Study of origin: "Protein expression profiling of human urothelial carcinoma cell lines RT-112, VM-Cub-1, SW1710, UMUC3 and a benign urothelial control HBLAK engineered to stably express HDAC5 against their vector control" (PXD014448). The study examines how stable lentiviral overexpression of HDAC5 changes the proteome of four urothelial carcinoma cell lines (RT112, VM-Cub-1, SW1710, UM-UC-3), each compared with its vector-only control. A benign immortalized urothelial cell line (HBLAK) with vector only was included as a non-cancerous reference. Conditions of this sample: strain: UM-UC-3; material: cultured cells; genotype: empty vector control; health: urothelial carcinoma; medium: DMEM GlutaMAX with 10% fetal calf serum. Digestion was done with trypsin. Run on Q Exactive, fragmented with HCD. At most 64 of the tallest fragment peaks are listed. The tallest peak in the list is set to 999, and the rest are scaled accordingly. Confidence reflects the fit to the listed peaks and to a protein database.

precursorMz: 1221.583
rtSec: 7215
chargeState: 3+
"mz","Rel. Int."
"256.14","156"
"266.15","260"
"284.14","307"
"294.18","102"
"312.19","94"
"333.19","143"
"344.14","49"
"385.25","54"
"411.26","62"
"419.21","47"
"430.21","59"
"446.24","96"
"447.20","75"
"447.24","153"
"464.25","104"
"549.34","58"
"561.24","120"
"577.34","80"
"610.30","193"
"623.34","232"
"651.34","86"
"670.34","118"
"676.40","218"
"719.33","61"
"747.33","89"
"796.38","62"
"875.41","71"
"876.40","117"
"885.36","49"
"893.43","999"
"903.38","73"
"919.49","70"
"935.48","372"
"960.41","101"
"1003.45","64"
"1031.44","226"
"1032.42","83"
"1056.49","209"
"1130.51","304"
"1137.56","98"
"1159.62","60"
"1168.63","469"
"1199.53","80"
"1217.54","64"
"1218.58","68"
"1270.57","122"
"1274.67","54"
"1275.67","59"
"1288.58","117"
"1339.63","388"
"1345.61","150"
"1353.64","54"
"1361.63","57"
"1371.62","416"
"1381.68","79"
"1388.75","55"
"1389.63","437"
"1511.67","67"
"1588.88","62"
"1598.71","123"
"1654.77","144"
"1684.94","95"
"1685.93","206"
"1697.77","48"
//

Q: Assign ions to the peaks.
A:
256.14,internal PW-CO
266.15,internal PPA
284.14,internal PW
294.18,internal PTL-H2O
312.19,internal PTL
333.19,y2
344.14,b3
411.26,internal PTLV
430.21,y3-NH3
447.24,y3
464.25,internal PPAPT
561.24,internal PWYN
577.34,internal PPAPTL
610.30,y4
747.33,internal PWYNW
796.38,y5
893.43,y6
903.38,b8
960.41,b9
1003.45,a10
1031.44,b10
1056.49,y7
1130.51,b11
1137.56,y19++
1199.53,b12-H2O
1217.54,b12
1270.57,b13-H2O
1288.58,b13
1339.63,y9
1361.63,a14
1371.62,b14-H2O
1389.63,b14
1511.67,y11
1598.71,y12
1654.77,b17
1697.77,y13

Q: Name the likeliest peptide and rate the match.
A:
1. DLDFSTSHGAVSATPPAPTLVSGDPWYPWYNWK [99%]